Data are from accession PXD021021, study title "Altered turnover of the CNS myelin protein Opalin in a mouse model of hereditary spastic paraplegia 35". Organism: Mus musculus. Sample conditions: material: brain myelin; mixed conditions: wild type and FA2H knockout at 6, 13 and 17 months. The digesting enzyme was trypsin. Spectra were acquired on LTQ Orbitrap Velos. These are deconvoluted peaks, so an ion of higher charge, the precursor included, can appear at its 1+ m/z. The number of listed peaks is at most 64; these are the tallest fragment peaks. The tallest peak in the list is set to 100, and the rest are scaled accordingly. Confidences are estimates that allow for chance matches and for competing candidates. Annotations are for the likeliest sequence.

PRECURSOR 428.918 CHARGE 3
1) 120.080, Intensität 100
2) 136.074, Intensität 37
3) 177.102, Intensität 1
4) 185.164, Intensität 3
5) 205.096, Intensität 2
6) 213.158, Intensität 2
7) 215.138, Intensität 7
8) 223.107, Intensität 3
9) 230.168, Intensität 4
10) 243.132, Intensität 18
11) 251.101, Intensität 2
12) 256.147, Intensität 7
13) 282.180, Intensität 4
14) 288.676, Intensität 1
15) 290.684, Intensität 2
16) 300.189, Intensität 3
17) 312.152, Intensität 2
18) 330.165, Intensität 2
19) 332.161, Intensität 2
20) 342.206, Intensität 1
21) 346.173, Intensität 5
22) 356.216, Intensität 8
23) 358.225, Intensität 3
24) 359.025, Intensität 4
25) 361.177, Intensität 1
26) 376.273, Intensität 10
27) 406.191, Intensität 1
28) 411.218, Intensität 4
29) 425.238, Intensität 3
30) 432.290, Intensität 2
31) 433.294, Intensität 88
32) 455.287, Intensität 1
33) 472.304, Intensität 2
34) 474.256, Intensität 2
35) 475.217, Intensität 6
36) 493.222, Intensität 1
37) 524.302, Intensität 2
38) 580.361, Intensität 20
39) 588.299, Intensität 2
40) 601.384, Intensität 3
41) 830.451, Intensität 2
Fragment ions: imm F 120.080, y2 433.294, imm Y 136.074, y3 580.361, b2 243.132, y1 376.273, b3 356.216, a2 215.138, internal LVS-H2O 282.180, cleaved tag 230.168, internal LVS 300.189, internal LV-CO 185.164, internal SY-CO 223.107, internal SY 251.101, internal FG 205.096, internal LV 213.158, b5-H2O 524.302, y3++ 290.684, y5 830.451, b4 455.287, internal FG-CO 177.102
Proposed peptide: LELVSYFGK(+229.16) [secure, 99%]
Monoisotopic mass: 1283.7328 Da
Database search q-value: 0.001
Taxon: Mus musculus
Residues the ladder does not order: L1-E2, S5-Y6